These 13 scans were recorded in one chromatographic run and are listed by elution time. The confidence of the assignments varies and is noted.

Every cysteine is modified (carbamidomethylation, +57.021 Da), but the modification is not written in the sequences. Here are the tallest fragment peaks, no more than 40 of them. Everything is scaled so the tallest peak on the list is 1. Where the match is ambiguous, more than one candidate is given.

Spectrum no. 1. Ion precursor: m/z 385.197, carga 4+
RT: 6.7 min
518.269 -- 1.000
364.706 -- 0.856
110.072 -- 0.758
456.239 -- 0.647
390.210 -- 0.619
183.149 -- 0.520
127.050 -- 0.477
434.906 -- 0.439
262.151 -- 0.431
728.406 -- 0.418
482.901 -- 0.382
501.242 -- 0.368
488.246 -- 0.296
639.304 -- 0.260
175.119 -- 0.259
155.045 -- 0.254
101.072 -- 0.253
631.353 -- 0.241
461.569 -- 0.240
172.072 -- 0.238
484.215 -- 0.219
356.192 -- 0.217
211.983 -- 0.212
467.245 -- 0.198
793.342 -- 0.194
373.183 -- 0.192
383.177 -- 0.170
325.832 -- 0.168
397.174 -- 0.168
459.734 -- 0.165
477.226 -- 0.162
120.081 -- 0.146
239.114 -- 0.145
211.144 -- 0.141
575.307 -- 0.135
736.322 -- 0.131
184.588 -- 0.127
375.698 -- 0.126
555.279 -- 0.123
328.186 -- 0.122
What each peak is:
y1 +R: 175.12
y2 +S: 262.15
y3 +Q: 390.21
y4 +Q: 518.27
y5 +I: 631.35
y6 +P: 728.41
y6++: 364.71
y9++ +PM[Oxidation]H: 555.28
y11+++ +TR: 456.24
b2 +GN: 172.07
y3-NH3: 373.18
y4-NH3: 501.24
y6-NH3++: 356.19
b2-NH3: 155.05
b7-NH3: 793.34
b7-NH3++: 397.17
internal PI-CO: 183.15
internal PI: 211.14
imm(Q): 101.07
imm(H): 110.07
ID: GNTRPM[Oxidation]HPIQQSR [99%]
Mods: oxidation on M6
Calculated mass: 1536.7579 Da
Taxon: Homo sapiens
Neutral mass: 1536.759 Da
Residues whose order the peaks leave open: G1-N2, T3-R4, P5-H7

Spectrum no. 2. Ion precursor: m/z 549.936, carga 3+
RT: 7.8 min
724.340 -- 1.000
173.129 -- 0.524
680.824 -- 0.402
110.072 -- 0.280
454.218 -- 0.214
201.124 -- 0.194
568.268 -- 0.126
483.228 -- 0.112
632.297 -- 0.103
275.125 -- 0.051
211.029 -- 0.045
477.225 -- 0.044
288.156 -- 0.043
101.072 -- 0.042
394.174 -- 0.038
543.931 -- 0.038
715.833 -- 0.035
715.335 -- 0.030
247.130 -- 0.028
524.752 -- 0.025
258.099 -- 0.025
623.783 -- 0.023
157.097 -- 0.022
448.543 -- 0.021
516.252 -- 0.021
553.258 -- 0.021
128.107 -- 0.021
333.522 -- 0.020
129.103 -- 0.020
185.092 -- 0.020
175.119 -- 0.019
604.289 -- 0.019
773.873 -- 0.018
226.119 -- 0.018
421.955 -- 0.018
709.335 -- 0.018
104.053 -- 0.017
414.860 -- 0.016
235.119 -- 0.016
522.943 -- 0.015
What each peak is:
y1 +R: 175.12
y5: 604.29
y9++: 524.75
y10++ +S: 568.27
y11++ +Q: 632.30
y12++ +P: 680.82
y12+++: 454.22
y13++ +S: 724.34
y13+++: 483.23
y14++ +V: 773.87
y14+++: 516.25
b2 +TV: 201.12
b3 +S: 288.16
y11-NH3++: 623.78
y13-H2O++: 715.34
y13-NH3++: 715.83
a2: 173.13
p-H2O+++: 543.93
internal SP-CO: 157.10
internal SP: 185.09
internal PQ: 226.12
imm(Q): 101.07
ID: TVSPQSNSSRPTCAR [99%]
Mods: only the fixed ones
Calculated mass: 1646.7795 Da
Taxon: Homo sapiens
Neutral mass: 1646.786 Da
Residues whose order the peaks leave open: N7-R10, P11-A14

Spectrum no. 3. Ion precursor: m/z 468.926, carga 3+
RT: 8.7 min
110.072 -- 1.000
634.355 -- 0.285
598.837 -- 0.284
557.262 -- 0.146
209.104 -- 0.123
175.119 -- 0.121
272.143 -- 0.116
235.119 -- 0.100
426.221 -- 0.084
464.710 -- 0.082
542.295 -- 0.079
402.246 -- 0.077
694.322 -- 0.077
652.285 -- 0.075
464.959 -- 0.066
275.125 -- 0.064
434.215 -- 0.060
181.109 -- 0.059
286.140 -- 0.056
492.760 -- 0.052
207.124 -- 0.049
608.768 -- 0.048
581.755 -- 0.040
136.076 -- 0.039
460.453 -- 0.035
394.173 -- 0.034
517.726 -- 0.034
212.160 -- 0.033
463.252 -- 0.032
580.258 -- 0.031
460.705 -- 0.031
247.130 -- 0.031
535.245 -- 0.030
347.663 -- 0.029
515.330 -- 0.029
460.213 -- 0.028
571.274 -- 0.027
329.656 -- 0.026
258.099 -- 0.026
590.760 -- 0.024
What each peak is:
y1 +R: 175.12
y8++: 492.76
y10++ +LV: 598.84
y11++ +A: 634.36
b2 +HA: 209.10
b10++: 542.30
a2: 181.11
p-NH3+++: 463.25
imm(H): 110.07
ID: HALVHSGQRPFR [90%]
Mods: none
Calculated mass: 1403.7534 Da
Taxon: Homo sapiens
Neutral mass: 1403.756 Da
Residues whose order the peaks leave open: L3-V4, H5-P10

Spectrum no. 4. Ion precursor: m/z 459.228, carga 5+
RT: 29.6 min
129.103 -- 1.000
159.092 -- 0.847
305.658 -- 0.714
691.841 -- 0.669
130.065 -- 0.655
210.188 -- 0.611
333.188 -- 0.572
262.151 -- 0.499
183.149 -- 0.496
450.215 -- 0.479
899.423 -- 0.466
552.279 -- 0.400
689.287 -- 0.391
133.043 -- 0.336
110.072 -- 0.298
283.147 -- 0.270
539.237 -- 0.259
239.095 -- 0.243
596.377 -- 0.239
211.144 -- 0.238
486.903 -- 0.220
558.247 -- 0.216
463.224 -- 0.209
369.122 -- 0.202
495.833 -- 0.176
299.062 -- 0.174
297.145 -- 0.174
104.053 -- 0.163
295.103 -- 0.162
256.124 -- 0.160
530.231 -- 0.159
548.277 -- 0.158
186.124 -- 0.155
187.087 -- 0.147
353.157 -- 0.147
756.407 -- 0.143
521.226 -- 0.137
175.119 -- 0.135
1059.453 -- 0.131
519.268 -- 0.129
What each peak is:
y4: 558.25
y5 +M: 689.29
y7 +PI: 899.42
y7++: 450.22
y8 +C: 1059.45
y8++: 530.23
y11++ +PIL: 691.84
y14+++ +SGK: 552.28
b4: 353.16
b5 +W: 539.24
y1-H2O: 129.10
b5-H2O: 521.23
imm(M): 104.05
imm(H): 110.07
imm(C(cam)): 133.04
imm(W): 159.09
ID: GGHTWVSGKPILCPIMHCNK [90%]
Mods: only the fixed ones
Calculated mass: 2291.1126 Da
Taxon: Homo sapiens
Neutral mass: 2291.104 Da
Residues whose order the peaks leave open: G1-T4, S7-K9, P10-L12, P14-I15, H17-K20

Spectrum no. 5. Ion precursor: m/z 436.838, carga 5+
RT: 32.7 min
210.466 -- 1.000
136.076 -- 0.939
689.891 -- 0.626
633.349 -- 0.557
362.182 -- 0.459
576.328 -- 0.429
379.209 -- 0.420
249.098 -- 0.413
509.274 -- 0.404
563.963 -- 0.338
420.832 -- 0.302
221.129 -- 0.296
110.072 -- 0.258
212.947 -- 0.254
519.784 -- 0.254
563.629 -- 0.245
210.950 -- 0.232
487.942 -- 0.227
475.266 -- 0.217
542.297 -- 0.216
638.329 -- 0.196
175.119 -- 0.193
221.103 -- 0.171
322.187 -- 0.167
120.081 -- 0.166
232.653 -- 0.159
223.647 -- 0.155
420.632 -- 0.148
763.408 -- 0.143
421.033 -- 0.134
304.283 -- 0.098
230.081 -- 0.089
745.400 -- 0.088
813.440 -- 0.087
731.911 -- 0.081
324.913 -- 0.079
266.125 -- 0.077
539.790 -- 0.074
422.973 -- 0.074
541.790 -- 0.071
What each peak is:
y1 +R: 175.12
y6: 745.40
y8++ +HR: 519.78
y9++ +L: 576.33
y10++ +N: 633.35
y11++ +L: 689.89
y12++ +M[Oxidation]: 763.41
y12+++: 509.27
y13+++ +Y: 563.63
b2 +QH: 266.13
b3 +L: 379.21
b2-NH3: 249.10
b3-NH3: 362.18
b4-NH3: 475.27
b5-NH3: 638.33
imm(H): 110.07
imm(Y): 136.08
y13+++ iso1: 563.96
ID: QHLIYM[Oxidation]LNLHRPTCIVR [99%]
Mods: oxidation on M6
Calculated mass: 2179.1507 Da
Taxon: Homo sapiens
Neutral mass: 2179.154 Da
Residues whose order the peaks leave open: Q1-H2, H10-R11, P12-V16

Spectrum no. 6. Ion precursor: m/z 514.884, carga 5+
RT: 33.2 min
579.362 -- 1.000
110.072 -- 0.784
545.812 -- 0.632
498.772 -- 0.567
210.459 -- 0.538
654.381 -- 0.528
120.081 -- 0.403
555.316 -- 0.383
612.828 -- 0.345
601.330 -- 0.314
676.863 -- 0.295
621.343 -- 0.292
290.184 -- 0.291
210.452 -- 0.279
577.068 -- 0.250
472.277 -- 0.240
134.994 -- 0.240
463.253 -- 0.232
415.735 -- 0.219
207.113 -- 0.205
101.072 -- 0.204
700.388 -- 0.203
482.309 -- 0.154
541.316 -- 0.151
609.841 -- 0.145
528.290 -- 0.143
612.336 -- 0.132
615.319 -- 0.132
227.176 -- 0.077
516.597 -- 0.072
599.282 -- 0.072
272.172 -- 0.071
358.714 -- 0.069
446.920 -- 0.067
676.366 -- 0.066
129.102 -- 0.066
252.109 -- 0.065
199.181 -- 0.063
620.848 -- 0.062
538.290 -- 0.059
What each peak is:
y2 +PR: 272.17
y4 +PI: 482.31
y5 +P: 579.36
y5++: 290.18
y6++ +H: 358.71
y7++ +N: 415.74
y8++ +L: 472.28
y9++ +F: 545.81
y10++ +Q: 609.84
b2 +LL: 227.18
b6: 700.39
b8++ +PQ: 463.25
b9++ +A: 498.77
b10++ +I: 555.32
b11++ +N: 612.34
b12++ +Q: 676.37
y10-NH3++: 601.33
a2: 199.18
internal NH: 252.11
imm(Q): 101.07
imm(H): 110.07
imm(F): 120.08
b12++ iso1: 676.86
ID: LLAHQHPQAINQQFLNHPPIPR isolated at M+1 [65%]; LLAHQHPQAIN[Deamidated]QQFLNHPPIPR [10%]; LLAHQHPQAINQ[Deamidated]QFLNHPPIPR [10%]
Taxon: Homo sapiens
Neutral mass: 2569.384 Da (M+1 peak)

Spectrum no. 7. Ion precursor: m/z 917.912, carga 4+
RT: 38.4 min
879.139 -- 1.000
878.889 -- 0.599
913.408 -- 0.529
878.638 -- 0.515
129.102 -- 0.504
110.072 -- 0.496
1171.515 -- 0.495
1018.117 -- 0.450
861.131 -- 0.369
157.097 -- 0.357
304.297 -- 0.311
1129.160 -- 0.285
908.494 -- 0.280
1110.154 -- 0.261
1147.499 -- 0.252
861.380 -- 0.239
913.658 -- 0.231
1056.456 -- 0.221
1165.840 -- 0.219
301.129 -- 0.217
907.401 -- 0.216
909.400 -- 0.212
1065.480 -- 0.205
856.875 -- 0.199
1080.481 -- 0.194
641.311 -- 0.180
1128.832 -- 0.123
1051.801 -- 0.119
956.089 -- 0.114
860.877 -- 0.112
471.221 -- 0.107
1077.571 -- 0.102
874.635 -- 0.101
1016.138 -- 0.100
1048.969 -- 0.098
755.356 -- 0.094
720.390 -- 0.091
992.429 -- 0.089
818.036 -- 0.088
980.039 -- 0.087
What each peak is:
y6: 641.31
y7 +N: 755.36
y8++ +W: 471.22
y9 +D: 1056.46
y21++: 1065.48
y25+++: 861.38
y27+++ +FH: 956.09
y28+++ +W: 1018.12
y29+++ +T: 1051.80
y32+++ +GSS: 1128.83
y33++++ +G: 861.13
y34+++ +A: 1171.52
y34++++: 878.89
b2 +GV: 157.10
b20++: 992.43
b21++ +L: 1048.97
a2: 129.10
p-H2O++++: 913.41
p-NH3++++: 913.66
internal WN: 301.13
imm(H): 110.07
y34++++ iso1: 879.14
y32+++ iso1: 1129.16
ID: GVAGGSSTWFHNHSNSGGGWLSN[Deamidated]SGAVDWNHNGTGR [50%]; GVAGGSSTWFHNHSNSGGGWLSNSGAVDWNHNGTGR isolated at M+1 [40%]
Taxon: Homo sapiens
Neutral mass: 3667.619 Da

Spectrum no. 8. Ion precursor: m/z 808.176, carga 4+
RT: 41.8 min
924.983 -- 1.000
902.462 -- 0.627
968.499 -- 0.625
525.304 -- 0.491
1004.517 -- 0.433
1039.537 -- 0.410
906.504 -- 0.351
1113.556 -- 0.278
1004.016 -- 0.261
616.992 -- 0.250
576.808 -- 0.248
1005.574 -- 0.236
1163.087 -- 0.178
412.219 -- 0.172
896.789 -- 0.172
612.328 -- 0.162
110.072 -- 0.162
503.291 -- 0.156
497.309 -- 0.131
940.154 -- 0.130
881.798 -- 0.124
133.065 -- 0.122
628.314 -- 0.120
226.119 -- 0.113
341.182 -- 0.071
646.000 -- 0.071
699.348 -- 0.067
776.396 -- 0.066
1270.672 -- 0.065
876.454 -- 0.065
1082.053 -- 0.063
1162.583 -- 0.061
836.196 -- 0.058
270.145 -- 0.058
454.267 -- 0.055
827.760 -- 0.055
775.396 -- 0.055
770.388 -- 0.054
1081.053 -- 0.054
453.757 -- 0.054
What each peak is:
y11: 1270.67
y16++: 876.45
y17++ +P: 924.98
y17+++: 616.99
y18++ +S: 968.50
y18+++: 646.00
y19++ +A: 1004.02
y20++ +A: 1039.54
y22++ +VM[Oxidation]: 1162.58
y22+++: 775.40
y26+++: 902.46
y27+++ +L: 940.15
b3 +APT: 270.15
b4 +A: 341.18
b5 +A: 412.22
b6 +L: 525.30
b10: 906.50
b11 +V: 1005.57
a6: 497.31
internal PQ: 226.12
internal PTAAL: 454.27
internal PQGVVM[Oxidation]: 628.31
imm(H): 110.07
y19++ iso1: 1004.52
ID: APTAALPQGVVM[Oxidation]AASPGSLHSPQQLAEEATRK [85%]
Mods: oxidation on M12
Calculated mass: 3228.6561 Da
Taxon: Homo sapiens
Neutral mass: 3228.675 Da
Residues whose order the peaks leave open: A1-T3, P7-V10, G17-S21, P22-K32

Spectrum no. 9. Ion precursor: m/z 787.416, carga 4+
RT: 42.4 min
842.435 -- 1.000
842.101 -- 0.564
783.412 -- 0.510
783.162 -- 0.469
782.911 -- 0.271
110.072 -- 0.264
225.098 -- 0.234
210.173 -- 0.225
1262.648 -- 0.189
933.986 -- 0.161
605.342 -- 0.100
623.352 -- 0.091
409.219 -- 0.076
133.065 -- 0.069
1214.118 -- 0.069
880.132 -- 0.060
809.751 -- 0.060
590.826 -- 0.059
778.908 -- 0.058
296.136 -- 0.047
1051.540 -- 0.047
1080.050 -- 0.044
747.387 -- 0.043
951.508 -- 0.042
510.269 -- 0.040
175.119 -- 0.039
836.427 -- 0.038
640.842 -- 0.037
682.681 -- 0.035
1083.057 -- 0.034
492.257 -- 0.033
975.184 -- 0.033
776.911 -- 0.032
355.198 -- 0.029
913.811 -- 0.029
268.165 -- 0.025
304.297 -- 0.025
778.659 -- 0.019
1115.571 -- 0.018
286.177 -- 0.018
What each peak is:
y1 +R: 175.12
y10++: 590.83
y16++: 933.99
y22++: 1214.12
y22+++: 809.75
y23++ +P: 1262.65
y23+++: 842.10
b2 +HS: 225.10
b3 +A: 296.14
b4 +L: 409.22
b5 +T: 510.27
b6 +I: 623.35
b13++: 640.84
b5-H2O: 492.26
b6-H2O: 605.34
p-H2O++++: 782.91
p-NH3++++: 783.16
internal PGL: 268.17
internal ALT: 286.18
imm(H): 110.07
p-NH3++++ iso1: 783.41
y23+++ iso1: 842.44
ID: HSALTIPPTAGPHPFASFHPGLNPLERER [90%]
Mods: none
Calculated mass: 3145.6210 Da
Taxon: Homo sapiens
Neutral mass: 3145.635 Da
Residues whose order the peaks leave open: H1-S2, P8-H13, P14-H19, P20-E28

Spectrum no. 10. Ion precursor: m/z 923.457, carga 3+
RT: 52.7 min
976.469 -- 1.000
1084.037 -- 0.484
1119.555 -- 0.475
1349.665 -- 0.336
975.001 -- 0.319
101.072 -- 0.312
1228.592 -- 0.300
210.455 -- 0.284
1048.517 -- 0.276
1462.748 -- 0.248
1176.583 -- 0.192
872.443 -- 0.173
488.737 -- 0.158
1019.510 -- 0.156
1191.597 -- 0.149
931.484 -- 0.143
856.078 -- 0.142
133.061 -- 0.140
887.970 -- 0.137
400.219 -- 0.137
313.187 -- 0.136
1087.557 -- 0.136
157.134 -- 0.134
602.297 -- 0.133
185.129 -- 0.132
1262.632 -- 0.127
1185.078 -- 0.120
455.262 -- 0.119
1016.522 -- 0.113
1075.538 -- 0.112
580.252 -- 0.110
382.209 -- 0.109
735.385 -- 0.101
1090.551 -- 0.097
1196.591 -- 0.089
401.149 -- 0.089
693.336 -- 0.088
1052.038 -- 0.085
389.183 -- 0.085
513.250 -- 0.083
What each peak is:
y7: 735.39
y8 +H: 872.44
y9 +F: 1019.51
y10 +A: 1090.55
y11 +T: 1191.60
y12 +A: 1262.63
y13 +S: 1349.67
y14 +I: 1462.75
y17++ +AQI: 887.97
y18++ +S: 931.48
y19++ +S: 975.00
y20++ +M[Oxidation]: 1048.52
y21++ +A: 1084.04
y22++ +A: 1119.56
y23++ +M: 1185.08
y24++ +S: 1228.59
b2 +AL: 185.13
b3 +Q: 313.19
b4 +S: 400.22
b6 +MA: 602.30
y20-CH4SO++: 1016.52
y21-CH4SO++: 1052.04
y22-CH4SO++: 1087.56
y24-CH4SO++: 1196.59
b4-H2O: 382.21
b5-H2O: 513.25
a2: 157.13
imm(Q): 101.07
ID: ALQSMAAM[Oxidation]SSAQIISATAFHSSMALAR [99%]
Mods: oxidation on M8
Calculated mass: 2767.3455 Da
Taxon: Homo sapiens
Neutral mass: 2767.349 Da
Residues whose order the peaks leave open: A1-L2, A11-I13, S21-R27

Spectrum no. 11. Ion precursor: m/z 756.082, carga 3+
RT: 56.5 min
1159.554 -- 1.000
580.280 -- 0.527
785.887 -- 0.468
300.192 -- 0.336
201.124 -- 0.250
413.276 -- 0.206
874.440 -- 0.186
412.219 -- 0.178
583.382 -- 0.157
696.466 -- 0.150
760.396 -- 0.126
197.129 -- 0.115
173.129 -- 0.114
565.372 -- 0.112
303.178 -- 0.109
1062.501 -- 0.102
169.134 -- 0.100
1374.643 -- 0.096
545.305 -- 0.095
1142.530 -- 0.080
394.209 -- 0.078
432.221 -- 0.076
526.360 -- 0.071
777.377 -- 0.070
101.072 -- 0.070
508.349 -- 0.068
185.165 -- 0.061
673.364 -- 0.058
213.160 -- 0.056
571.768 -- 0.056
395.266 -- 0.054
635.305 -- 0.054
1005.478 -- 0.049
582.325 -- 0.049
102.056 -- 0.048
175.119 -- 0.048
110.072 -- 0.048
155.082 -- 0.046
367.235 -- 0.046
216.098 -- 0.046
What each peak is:
y1 +R: 175.12
y2 +Q: 303.18
y3 +E: 432.22
y4 +L: 545.31
y5 +Q: 673.36
y6 +S: 760.40
y7 +N: 874.44
y8 +M: 1005.48
y9 +G: 1062.50
y10 +P: 1159.55
y10++: 580.28
y12 +SQ: 1374.64
y14++ +PV: 785.89
b2 +SL: 201.12
b3 +V: 300.19
b4 +L: 413.28
b5 +L: 526.36
b6 +G: 583.38
b7 +L: 696.47
y10-NH3: 1142.53
y10-NH3++: 571.77
y11-H2O++: 635.31
y14-NH3++: 777.38
b4-H2O: 395.27
b5-H2O: 508.35
b6-H2O: 565.37
a2: 173.13
internal PG: 155.08
internal PV-CO: 169.13
internal LV-CO: 185.17
internal PV: 197.13
internal LV: 213.16
internal SQ: 216.10
internal GLPV: 367.24
internal PVSQ: 412.22
imm(Q): 101.07
imm(E): 102.06
ID: SLVLLGLPVSQPGMNSQLEQR [99%]
Mods: none
Calculated mass: 2265.2151 Da
Taxon: Homo sapiens
Neutral mass: 2265.224 Da
Residues whose order the peaks leave open: S1-L2, P8-V9, S10-Q11

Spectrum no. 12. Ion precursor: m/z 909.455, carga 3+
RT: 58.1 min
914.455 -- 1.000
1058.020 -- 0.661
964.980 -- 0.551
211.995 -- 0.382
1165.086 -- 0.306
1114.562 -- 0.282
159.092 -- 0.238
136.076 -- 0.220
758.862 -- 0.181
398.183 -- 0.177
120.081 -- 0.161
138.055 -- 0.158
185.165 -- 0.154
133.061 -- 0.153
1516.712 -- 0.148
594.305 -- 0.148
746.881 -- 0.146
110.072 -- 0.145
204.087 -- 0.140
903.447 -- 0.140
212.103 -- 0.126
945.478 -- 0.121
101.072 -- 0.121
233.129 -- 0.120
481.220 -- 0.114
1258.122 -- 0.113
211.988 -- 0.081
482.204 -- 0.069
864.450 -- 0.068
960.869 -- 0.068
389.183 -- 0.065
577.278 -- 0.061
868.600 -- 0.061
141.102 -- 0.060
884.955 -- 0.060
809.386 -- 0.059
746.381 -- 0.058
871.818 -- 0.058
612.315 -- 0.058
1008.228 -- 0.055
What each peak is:
y12: 1516.71
y12++: 758.86
y13++ +T: 809.39
y15++ +PL: 914.46
y16++ +T: 964.98
y17++ +W: 1058.02
y18++ +L: 1114.56
y19++ +T: 1165.09
y20++ +W: 1258.12
b2 +NP: 212.10
b3 +W: 398.18
b5 +TL: 612.32
b4-H2O: 481.22
b4-NH3: 482.20
b5-H2O: 594.31
p-H2O+++: 903.45
imm(Q): 101.07
imm(Y): 136.08
imm(W): 159.09
ID: NPWTLWTPLTPNYPDRQPWTDK [90%]
Mods: none
Calculated mass: 2725.3289 Da
Taxon: Homo sapiens
Neutral mass: 2725.343 Da
Residues whose order the peaks leave open: N1-P2, P8-L9, P11-K22

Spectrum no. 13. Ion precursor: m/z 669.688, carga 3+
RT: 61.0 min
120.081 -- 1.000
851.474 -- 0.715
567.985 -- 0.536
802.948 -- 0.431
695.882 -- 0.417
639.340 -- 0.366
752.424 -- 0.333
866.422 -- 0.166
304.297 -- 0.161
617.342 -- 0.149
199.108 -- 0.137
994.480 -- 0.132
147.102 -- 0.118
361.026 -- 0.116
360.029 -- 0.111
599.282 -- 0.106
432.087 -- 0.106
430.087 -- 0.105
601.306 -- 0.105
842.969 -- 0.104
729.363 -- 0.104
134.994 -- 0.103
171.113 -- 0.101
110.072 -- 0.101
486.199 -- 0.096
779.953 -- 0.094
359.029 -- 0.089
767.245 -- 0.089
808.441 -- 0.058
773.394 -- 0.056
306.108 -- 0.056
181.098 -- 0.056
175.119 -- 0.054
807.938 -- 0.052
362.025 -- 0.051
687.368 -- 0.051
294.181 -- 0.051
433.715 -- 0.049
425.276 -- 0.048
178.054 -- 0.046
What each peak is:
y1 +R: 175.12
y5: 601.31
y6 +Q: 729.36
y7 +H: 866.42
y7++: 433.72
y8 +Q: 994.48
y11++ +GLL: 639.34
y12++ +L: 695.88
y13++ +I: 752.42
y14++ +T: 802.95
y15++ +P: 851.47
y15+++: 567.99
b2 +[Carbamyl]-DF: 306.11
y12-NH3++: 687.37
y15-NH3++: 842.97
b4-H2O: 486.20
b5-H2O: 599.28
internal LG: 171.11
internal PT-H2O: 181.10
internal PT: 199.11
internal PTIL: 425.28
imm(H): 110.07
imm(F): 120.08
ID: [Carbamyl]-DFPTILGLLQHQTTHSR [99%]
Mods: carbamylation on the N-terminus
Calculated mass: 2006.0334 Da
Taxon: Homo sapiens
Neutral mass: 2006.042 Da
Residues whose order the peaks leave open: D1-F2, G7-L9, T13-S16

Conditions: The sample originates from Homo sapiens. Deep site-specific mapping of SUMO2/3 acceptor lysines in human U2OS cells using a lysine-deficient (K0) SUMO enrichment strategy, with analysis of co-modification by phosphorylation and other PTMs. Replicate preparations in several series were analysed both unfractionated and as peptide fractions. The sample: strain: U2OS; material: cells; method: Q Exactive HF; fraction: F6. Proteins were subjected to digestion with trypsin. MS/MS fragmentation: HCD.